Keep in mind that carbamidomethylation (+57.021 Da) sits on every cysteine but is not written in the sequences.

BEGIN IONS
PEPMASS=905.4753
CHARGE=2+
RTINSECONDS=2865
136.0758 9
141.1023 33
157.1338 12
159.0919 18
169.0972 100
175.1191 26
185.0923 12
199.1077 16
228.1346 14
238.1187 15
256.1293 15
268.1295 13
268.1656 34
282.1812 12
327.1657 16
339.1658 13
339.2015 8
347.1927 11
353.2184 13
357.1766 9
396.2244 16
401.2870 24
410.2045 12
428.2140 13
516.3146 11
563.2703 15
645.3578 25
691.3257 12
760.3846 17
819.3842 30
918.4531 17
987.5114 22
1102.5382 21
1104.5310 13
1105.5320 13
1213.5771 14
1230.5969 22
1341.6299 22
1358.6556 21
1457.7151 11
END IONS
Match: ALPAVQQDNLDEDLIR
Est. probability: 98%
Elemental formula: C77H128N22O28
Error: +5.1 ppm
Bond coverage: 11 of 15
Protein's organism: Equus caballus
Stretches of unproven order: A1-P3, N9-L10
Marked peaks: 268.1656 PAV internal, 175.1191 y_1, 645.3578 y_5, 401.2870 y_3, 987.5114 y_8, 1230.5969 y_10, 1341.6299 y_11-17, 1358.6556 y_11, 1102.5382 y_9, 760.3846 y_6, 396.2244 PAVQ internal, 1213.5771 y_10-17, 353.2184 b_4, 157.1338 a_2, 282.1812 b_3, 516.3146 y_4, 1457.7151 y_12

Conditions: The specimen is from Equus caballus. Experimental condition: material: synovial fluid; health: healthy; collection: post mortem, abattoir; extract: ProteoMiner low-abundance protein enrichment, on-bead tryptic digest. Enzyme used for proteolysis: trypsin. Instrument for these spectra: Q Exactive.